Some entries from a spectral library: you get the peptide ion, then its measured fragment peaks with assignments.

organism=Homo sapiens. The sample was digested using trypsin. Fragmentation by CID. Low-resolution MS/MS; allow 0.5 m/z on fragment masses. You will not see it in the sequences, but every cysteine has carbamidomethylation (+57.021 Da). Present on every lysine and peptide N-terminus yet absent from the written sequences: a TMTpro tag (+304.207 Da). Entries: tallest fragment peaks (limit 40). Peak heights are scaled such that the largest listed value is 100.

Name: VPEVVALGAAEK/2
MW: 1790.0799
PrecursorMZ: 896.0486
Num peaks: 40
305.31 4
376.47 13 a1
403.53 2
404.41 45 b1
451.43 10 y1
580.51 8 y2
630.57 6 b3
651.60 10 y3
694.66 2 y11²⁺
701.65 2 a4
722.64 6 y4
729.66 8 b4
779.67 25 y5
780.63 3 y5 13C
781.63 2
828.71 12 b5
887.22 4 p-H2O²⁺
899.80 3 b6
937.80 2
963.81 16 y7
1012.87 14 b7
1062.92 11 y8
1069.91 5 b8
1140.96 7 b9
1162.01 6 y9
1211.99 6 b10
1341.09 7 b11
1370.10 2 y11-H2O
1387.25 2
1388.11 100 y11
1389.14 15 y11 13C
1562.25 2
1630.28 4
1631.27 6
1632.34 3
1633.31 2
1634.31 4
1635.28 6
1636.34 7
1637.31 4
Estimated probability: 0.99

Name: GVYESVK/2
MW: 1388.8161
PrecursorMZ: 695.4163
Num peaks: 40
305.33 6
362.32 16 b1
433.40 24 a2 or y1-H2O
451.42 58 y1
461.44 34 b2
550.49 18 y2
552.42 7
624.56 26 b3
637.58 49 y3
663.55 44
674.05 17
675.63 12
683.87 9
686.69 18 p-H2O²⁺
715.65 9
753.57 44 b4
766.66 21 y4
768.45 11
840.67 15 b5
844.62 9
921.69 18 b6-H2O
929.80 49 y5
939.72 36 b6
957.73 16
962.51 10
1028.76 8 y6
1085.85 15
1157.88 17
1159.02 6
1160.97 19
1216.95 7
1228.99 61
1229.96 100
1230.98 32
1231.98 18
1232.99 38
1234.05 64
1235.00 88
1235.99 48
1236.97 7
Estimated probability: 0.99

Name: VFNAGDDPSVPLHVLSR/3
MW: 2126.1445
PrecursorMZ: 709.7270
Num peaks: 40
375.34 10 y3
404.36 15 b1
411.48 36 y7²⁺
452.68 12
453.45 16
474.31 15 y4
503.60 10
512.34 9 b7²⁺
544.11 11 y10-H2O²⁺
552.91 79 y10²⁺
553.53 63
559.13 15
560.96 13 b8²⁺
586.52 9
595.70 11
610.59 30 y11²⁺
611.47 9 y5
645.18 10 b10-H2O²⁺
665.56 14 b3
666.49 10
693.56 10 b11-H2O²⁺
701.31 12
777.09 9
814.60 9
821.63 100 y7
822.57 53 y7 13C
823.47 14
827.35 12
828.23 12
876.94 9 b14²⁺
877.71 11
908.55 30 b6
909.57 11 b6 13C
933.85 9 b15²⁺
1023.66 87 b7
1024.63 40 b7 13C
1104.77 11 y10
1105.85 13
1306.86 10 b10
1307.84 9 b10 13C
Estimated probability: 0.99

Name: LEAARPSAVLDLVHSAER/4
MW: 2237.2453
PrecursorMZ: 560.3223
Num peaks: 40
291.28 9
300.29 29 y5²⁺
349.94 8 y6²⁺
361.04 8
394.10 7
406.48 15 y7²⁺
423.47 7 b5²⁺
451.42 7
462.31 24 y4
463.36 8 y4 13C
540.94 16
541.61 12
547.39 11 b2
550.04 11
551.06 10
552.04 6
590.56 7 a3
593.43 15
599.42 54 y5
600.61 43
601.61 6
622.32 11 b15³⁺
633.51 7
643.35 7
657.01 9 b10²⁺
676.70 22
688.70 7
689.37 16 b4
695.23 13
697.67 14 y13²⁺
698.44 9
700.36 28
714.76 100 b11²⁺
715.63 16
721.49 7
733.40 11
771.33 75 b12²⁺
772.15 8
820.81 49 b13²⁺
821.67 13
Estimated probability: 0.99